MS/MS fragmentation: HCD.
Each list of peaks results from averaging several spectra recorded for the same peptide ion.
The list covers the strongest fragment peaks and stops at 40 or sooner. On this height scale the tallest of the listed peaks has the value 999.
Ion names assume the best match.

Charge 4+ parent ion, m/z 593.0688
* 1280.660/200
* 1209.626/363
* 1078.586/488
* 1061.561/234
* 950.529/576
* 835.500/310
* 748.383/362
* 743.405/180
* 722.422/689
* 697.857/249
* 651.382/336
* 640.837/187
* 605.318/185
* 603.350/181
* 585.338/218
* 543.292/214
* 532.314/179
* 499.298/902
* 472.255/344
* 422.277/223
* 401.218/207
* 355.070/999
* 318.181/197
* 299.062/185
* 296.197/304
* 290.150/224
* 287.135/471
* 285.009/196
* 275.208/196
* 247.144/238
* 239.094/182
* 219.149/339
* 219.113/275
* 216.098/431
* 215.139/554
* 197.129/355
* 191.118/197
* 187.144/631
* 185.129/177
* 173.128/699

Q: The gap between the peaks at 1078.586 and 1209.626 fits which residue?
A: The gap amounts to 131.040; the matching residue is methionine (M) at residue mass 131.040.

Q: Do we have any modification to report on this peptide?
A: None.

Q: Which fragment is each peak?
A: internal IA (185.129) | a(2) (187.144) | internal FA-28 (191.118) | b(2)-18 (197.129) | b(2) (215.139) | internal TN (216.098) | internal FA (219.113) | internal VF-28 (219.149) | internal VF (247.144) | y(2) (275.208) | internal TNA (287.135) | internal FAA (290.150) | b(3)-18 (296.197) | internal VFA (318.181) | y(3) (422.277) | b(5) (532.314) | b(6)-18 (585.338) | b(6) (603.350) | y(10)(2+) (605.318) | y(11)(2+) (640.837) | y(5) (651.382) | y(12)(2+) (697.857) | y(6) (722.422) | b(8)-18 (743.405) | y(13)(2+) (748.383) | y(7) (835.500) | y(8) (950.529) | y(9)-17 (1061.561) | y(9) (1078.586) | y(10) (1209.626) | y(11) (1280.660)

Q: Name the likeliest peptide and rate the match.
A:
#1 ITVFAAASLTNAMQDIATQFKK: 0.99

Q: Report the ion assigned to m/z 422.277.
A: m/z 422.277: y(3), the last 3 residues (FKK), charge 1+.

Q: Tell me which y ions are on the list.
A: y2, y3, y5, y6, y7, y8, y9, y10, y11, y12 and y13.

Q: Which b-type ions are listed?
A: b2, b5 and b6.

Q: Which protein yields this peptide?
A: Molybdate-binding protein ModA (modA, P37329), residues 29 to 50.